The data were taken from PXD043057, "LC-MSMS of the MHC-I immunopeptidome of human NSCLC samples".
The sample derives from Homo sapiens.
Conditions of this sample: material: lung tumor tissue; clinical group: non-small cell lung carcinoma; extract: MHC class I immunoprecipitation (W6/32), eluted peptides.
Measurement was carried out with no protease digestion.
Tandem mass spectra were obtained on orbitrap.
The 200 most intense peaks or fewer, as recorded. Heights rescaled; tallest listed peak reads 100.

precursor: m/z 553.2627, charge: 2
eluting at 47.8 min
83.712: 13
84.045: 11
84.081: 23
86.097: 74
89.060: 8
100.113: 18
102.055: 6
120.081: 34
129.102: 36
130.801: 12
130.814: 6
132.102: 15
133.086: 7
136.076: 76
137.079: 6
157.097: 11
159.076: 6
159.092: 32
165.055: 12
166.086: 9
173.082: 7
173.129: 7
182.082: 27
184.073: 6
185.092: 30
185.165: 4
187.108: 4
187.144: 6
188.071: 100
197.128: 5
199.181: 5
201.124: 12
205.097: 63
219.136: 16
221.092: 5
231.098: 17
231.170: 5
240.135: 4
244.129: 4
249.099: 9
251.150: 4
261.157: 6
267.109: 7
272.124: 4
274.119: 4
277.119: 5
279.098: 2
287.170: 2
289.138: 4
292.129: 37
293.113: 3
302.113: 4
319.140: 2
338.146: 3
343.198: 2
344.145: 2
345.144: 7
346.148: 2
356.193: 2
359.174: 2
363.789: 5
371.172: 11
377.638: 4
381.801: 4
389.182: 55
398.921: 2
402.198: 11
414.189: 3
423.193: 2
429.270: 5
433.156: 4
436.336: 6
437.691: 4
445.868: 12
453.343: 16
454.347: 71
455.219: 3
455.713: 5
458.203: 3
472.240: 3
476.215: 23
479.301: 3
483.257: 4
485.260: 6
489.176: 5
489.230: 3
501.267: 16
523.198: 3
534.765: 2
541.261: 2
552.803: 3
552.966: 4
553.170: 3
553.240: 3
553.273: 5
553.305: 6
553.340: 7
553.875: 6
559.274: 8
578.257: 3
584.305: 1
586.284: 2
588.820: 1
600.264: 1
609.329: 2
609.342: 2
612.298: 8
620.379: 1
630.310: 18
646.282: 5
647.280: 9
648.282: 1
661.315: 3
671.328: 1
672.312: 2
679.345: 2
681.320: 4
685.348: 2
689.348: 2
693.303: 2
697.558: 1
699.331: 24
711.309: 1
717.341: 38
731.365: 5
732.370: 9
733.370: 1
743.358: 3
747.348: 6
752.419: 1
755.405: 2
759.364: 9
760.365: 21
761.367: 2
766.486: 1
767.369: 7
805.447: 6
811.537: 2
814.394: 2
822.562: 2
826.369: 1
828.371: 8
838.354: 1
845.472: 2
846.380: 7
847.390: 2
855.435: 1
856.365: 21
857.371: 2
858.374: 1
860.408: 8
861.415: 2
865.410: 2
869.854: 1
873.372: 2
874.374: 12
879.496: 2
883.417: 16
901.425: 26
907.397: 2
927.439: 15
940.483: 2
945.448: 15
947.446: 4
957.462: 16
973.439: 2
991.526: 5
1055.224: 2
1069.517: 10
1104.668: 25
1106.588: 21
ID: ASKDVESPSW
Probability: 0.99
Modified residues: none
Chemical formula: C48H72N12O18
Precursor error: +1.9 ppm
Intensity explained: 28%
Species: Homo sapiens
Residues whose order the peaks leave open: A1-S2
Fragment matches:
* 84.045 = E-H2O immonium
* 84.081 = K-NH3 immonium
* 102.055 = E immonium
* 159.076 = b2+
* 159.092 = W immonium
* 205.097 = y1+
* 272.124 = int. SPS
* 274.119 = y2-H2O+
* 287.170 = b3+
* 292.129 = y2+
* 343.198 = int. KDV
* 344.145 = int. DVE
* 359.174 = b7++
* 371.172 = y3-H2O+
* 389.182 = y3+
* 402.198 = b4+
* 458.203 = y4-H2O+
* 472.240 = int. KDVE
* 476.215 = y4+
* 483.257 = b5-H2O+
* 501.267 = b5+
* 612.298 = b6-H2O+
* 630.310 = b6+
* 689.348 = a7+
* 699.331 = b7-H2O+
* 717.341 = b7+
* 814.394 = b8+
* 883.417 = b9-H2O+
* 901.425 = b9+
* 947.446 = y8+